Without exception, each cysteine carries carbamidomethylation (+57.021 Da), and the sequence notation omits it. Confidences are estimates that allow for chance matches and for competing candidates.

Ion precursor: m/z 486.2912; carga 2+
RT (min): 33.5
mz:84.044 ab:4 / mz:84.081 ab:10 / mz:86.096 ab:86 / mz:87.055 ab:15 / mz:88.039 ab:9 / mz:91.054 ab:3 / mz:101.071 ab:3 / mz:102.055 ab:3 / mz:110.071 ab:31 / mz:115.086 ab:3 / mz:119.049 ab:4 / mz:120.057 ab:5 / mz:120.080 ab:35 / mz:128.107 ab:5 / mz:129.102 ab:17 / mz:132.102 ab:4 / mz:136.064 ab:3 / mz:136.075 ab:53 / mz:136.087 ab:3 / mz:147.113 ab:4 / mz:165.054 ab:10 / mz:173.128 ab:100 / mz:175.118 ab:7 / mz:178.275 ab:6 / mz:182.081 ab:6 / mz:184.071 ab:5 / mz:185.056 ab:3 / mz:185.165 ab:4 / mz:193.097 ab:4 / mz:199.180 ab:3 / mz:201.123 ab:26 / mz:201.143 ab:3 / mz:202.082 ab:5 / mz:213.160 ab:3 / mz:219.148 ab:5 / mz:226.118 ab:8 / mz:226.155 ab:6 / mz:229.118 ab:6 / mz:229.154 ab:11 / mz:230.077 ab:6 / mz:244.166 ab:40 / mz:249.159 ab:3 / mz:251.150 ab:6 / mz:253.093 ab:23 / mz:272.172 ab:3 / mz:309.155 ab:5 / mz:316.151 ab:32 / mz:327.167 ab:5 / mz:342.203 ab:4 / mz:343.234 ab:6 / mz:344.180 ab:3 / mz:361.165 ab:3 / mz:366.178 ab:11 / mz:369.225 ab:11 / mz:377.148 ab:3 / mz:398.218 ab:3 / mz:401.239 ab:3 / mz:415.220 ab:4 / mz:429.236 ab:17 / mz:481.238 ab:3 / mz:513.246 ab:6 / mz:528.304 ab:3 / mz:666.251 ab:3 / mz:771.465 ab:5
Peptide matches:
1. SISDLLVPK: long shot
What each peak is: [(173.128, "a2"), (86.096, "Imm-L/I"), (244.166, "y2"), (316.151, "internal ISD"), (201.123, "b2"), (429.236, "internal ISDL"), (129.102, "y1-H2O"), (84.081, "Imm-K-NH3"), (88.039, "Imm-D"), (226.155, "y2-H2O"), (343.234, "y3"), (771.465, "y7"), (147.113, "y1"), (342.203, "internal DLL")]

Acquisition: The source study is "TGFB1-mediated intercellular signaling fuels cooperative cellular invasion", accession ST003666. The origin of the sample is Homo sapiens. Conditioned media from leader and follower cultures; label-free LC-MS/MS proteomics on Orbitrap Fusion Lumos, searched against human UniProtKB/Swiss-Prot. Recorded for this sample: material: conditioned medium; strain: follower subpopulation. The sample was digested using trypsin. Precursors were fragmented using HCD; instrument: Thermo Orbitrap Fusion Lumos Tribrid.